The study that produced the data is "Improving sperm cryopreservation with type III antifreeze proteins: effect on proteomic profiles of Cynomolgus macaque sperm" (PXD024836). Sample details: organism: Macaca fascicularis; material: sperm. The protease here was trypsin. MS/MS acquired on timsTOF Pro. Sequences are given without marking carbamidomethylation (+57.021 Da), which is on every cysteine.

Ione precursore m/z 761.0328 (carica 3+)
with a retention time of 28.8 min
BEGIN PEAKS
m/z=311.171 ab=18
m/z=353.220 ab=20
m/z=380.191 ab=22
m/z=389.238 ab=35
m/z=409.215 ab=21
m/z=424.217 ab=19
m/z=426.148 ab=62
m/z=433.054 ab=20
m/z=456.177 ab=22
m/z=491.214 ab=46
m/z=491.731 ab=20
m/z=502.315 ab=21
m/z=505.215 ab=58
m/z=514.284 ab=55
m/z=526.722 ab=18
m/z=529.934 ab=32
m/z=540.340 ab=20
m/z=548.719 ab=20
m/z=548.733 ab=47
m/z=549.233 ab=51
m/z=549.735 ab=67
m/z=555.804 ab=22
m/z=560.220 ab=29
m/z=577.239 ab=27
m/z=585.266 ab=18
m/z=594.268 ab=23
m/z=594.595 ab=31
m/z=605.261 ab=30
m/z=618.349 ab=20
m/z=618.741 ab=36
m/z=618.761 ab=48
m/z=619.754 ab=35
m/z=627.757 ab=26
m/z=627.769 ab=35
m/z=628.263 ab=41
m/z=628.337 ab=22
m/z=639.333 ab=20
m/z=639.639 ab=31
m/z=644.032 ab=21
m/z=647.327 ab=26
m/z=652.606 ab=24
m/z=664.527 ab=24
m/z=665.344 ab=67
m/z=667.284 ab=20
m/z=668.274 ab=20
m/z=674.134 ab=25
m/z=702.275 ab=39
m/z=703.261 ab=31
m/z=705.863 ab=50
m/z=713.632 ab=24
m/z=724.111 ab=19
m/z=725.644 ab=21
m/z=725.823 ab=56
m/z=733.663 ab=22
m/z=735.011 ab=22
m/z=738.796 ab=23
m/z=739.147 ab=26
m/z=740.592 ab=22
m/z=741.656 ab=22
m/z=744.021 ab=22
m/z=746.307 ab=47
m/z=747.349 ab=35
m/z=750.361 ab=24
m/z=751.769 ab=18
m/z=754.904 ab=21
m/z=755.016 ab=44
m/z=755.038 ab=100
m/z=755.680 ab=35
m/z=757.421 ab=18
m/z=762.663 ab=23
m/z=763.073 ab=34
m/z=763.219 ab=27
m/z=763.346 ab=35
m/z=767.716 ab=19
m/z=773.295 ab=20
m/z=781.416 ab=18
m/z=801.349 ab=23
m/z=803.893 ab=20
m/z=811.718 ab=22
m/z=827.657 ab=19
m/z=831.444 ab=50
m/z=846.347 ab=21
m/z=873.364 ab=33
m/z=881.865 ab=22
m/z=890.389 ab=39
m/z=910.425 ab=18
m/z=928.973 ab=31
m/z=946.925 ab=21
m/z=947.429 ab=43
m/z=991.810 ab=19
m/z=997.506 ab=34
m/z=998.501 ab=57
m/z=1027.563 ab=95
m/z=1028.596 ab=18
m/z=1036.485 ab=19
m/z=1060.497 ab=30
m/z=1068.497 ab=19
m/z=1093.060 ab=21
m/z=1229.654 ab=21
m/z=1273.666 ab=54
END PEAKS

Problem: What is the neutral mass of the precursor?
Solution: Result 2280.077 Da; calc: (m/z − 1.00728) × 3.

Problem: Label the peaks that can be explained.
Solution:
389.238  y3
502.315  y4
831.444  y7
1027.563  y9
514.284  y9(2+)
754.904  y14(2+)
426.148  b3
702.275  b5
773.295  b6
505.215  b8(2+)
548.733  b9(2+)
577.239  b10(2+)
627.769  b11(2+)
725.823  b13(2+)
890.389  b16(2+)
946.925  b17(2+)
555.804  y10-H2O(2+)
628.337  y12-NH3(2+)
781.416  y15-H2O(2+)
618.761  b11-H2O(2+)
667.284  b12-H2O(2+)
881.865  b16-NH3(2+)
755.038  parent-H2O(3+)
549.233  b9(2+)+i
549.735  b9(2+)+2i
947.429  b17(2+)+i

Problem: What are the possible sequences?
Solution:
#1 CQHFEAVHSGTPVTNNLLEK	high, 99%

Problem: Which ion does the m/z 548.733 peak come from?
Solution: That peak, m/z 548.733, is b9(2+): the first 9 residues (CQHFEAVHS), charge 2+.

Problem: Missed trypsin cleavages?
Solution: No missed cleavages.

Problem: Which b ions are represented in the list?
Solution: b3, b5, b6, b8, b9, b10, b11, b13, b16 and b17.

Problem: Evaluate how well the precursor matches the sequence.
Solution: Taking 761.0392 as the calculated m/z, the error equals -8.4 ppm.